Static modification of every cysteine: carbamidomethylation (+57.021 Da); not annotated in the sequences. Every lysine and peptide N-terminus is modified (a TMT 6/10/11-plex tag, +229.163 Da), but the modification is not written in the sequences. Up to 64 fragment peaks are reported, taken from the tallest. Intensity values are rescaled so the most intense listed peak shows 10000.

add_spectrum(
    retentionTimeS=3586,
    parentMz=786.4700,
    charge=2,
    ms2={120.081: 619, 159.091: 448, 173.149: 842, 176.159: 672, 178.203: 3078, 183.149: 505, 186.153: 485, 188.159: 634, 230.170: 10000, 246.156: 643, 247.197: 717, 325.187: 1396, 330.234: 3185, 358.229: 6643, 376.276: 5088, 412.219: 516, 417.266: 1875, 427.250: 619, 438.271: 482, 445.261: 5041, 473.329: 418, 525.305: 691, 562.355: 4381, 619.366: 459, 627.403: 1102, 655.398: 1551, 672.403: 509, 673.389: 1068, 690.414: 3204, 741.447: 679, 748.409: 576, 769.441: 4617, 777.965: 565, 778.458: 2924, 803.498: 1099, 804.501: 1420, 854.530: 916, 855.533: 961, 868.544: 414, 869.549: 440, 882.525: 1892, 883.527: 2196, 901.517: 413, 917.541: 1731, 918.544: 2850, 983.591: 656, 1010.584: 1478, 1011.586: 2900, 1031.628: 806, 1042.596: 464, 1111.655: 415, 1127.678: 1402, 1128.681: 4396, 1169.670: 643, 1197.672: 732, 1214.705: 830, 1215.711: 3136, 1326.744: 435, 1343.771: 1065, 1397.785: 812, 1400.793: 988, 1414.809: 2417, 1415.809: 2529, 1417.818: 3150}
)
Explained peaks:
m/z 376.276: y(1) +K
m/z 562.355: y(2) +W
m/z 690.414: y(3) +Q
m/z 803.498: y(4) +I
m/z 917.541: y(5) +N
m/z 1127.678: y(7) +PI
m/z 1214.705: y(8) +S
m/z 358.229: b(1) +Q
m/z 445.261: b(2) +S
m/z 655.398: b(4) +PI
m/z 769.441: b(5) +N
m/z 882.525: b(6) +I
m/z 1010.584: b(7) +Q
m/z 672.403: y(3)-H2O
m/z 673.389: y(3)-NH3
m/z 427.250: b(2)-H2O
m/z 330.234: a(1)
m/z 417.266: a(2)
m/z 627.403: a(4)
m/z 741.447: a(5)
m/z 854.530: a(6)
m/z 325.187: internal PIN
m/z 412.219: internal SPIN
m/z 438.271: internal PINI
m/z 159.091: imm W
m/z 230.170: whole tag
m/z 855.533: a(6)+i
Possible sequences:
* QSPINIQWK - 0.99
Mods: only the fixed ones | Elemental formula: C67[13C]8H120N16[15N]2O18 | Calculated monoisotopic mass: 1570.9237 Da | Precursor error: +1.1 ppm | Intensity explained: 57% | Cleavages seen: 7 of 8 | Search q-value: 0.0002 | Protein match: Carbonic anhydrase 5A, mitochondrial (Ca5a, P23589) | Residues: 58-66 | Measured neutral mass: 1570.925 Da

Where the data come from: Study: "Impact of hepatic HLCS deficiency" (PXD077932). The sample was obtained from Mus musculus. The protein sample was treated with trypsin for digestion. For these measurements the instrument was Orbitrap Fusion Lumos and fragmentation was done by HCD.